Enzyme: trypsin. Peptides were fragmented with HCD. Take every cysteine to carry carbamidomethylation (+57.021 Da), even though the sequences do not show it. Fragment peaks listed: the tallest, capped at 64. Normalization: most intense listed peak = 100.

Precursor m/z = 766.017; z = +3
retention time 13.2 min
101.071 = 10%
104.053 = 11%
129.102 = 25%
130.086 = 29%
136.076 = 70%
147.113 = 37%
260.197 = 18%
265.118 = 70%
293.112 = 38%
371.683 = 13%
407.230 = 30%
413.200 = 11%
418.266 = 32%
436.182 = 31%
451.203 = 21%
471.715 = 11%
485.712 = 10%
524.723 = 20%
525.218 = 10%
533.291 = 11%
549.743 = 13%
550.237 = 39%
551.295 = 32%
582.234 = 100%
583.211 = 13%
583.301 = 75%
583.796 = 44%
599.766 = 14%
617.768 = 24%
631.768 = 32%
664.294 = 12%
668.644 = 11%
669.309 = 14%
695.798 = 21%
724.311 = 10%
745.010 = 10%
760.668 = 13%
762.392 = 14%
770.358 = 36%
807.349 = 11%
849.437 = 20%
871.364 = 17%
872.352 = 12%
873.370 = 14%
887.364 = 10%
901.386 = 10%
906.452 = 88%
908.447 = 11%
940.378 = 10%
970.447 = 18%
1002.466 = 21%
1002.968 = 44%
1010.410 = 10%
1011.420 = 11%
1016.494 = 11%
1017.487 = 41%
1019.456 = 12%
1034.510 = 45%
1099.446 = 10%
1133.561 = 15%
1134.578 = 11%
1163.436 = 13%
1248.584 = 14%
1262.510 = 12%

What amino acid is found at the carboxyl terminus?
It is lysine (K).

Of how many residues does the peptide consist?
Residues: 20.

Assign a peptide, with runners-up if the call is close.
YEPRSHMM[Oxidation]DVQGSTQDSAIK
How sure: 0.98
Alternatives: n/a

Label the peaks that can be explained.
101.071 (Imm-Q), 104.053 (Imm-M), 129.102 (y1-H2O), 130.086 (y1-NH3), 136.076 (Imm-Y), 147.113 (y1), 260.197 (y2), 265.118 (a2), 293.112 (b2), 418.266 (y4), 451.203 (b7++), 524.723 (b8++), 533.291 (y5), 582.234 (b9++), 631.768 (b10++), 668.644 (y18+++), 695.798 (b11++), 724.311 (b12++), 762.392 (y7), 770.358 (b6), 849.437 (y8), 873.370 (b15-H2O++), 906.452 (y9), 1002.466 (y18++), 1002.968 (y18++ iso1), 1010.410 (b18-NH3++), 1016.494 (y10-H2O), 1017.487 (y10-NH3), 1034.510 (y10)